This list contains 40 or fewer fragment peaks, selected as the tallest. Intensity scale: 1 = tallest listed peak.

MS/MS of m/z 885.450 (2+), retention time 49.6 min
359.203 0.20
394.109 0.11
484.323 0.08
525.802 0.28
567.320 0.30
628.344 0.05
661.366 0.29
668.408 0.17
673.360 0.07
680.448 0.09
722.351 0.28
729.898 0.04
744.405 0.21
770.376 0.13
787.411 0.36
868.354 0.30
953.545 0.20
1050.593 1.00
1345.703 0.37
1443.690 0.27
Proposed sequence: NVIPDT[Phospho]PPSTPLVPSR (prob. 0.90)
PTMs: phosphorylation on T6
Formula: C75H125N20O27P
Explained intensity: 69%
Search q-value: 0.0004
Source protein: A-kinase anchor protein 11 (AKAP11, Q9UKA4)
Species: Homo sapiens
Residues whose order the peaks leave open: N1-I3, P4-T6, P8-T10, P11-V13, P14-R16
Peaks accounted for:
- y3, 359.203
- y10 2+, 525.802
- y11-H3PO4 2+, 567.320
- y6, 668.408
- y13-H3PO4 2+, 673.360
- y13 2+, 722.351
- y14-H3PO4 2+, 729.898
- y14-NH3 2+, 770.376
- y9, 953.545
- y10, 1050.593
- y13-H3PO4, 1345.703
- y13, 1443.690

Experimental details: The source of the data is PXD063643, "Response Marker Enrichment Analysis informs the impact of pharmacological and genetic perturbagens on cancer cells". The sample originates from Homo sapiens. This study builds and validates an enrichment method, Response Marker Enrichment Analysis, for inferring the effects of drugs on cancer cells from proteomics data. In this phosphoproteomics set, three acute myeloid leukaemia cell lines (P31/FUJ, MV4-11, HL-60) were treated with cytarabine for 2, 6 or 24 hours or left as controls, in triplicate, to build compound activity marker signatures. Sample details: strain: P31/FUJ; material: acute myeloid leukaemia cell line cells; health: acute myeloid leukaemia; treatment: cytarabine; dose: 2 µM; time: 24 h; extract: phosphopeptide enrichment (TiO2). The enzyme used for digestion was trypsin. Instrument of acquisition: Q Exactive.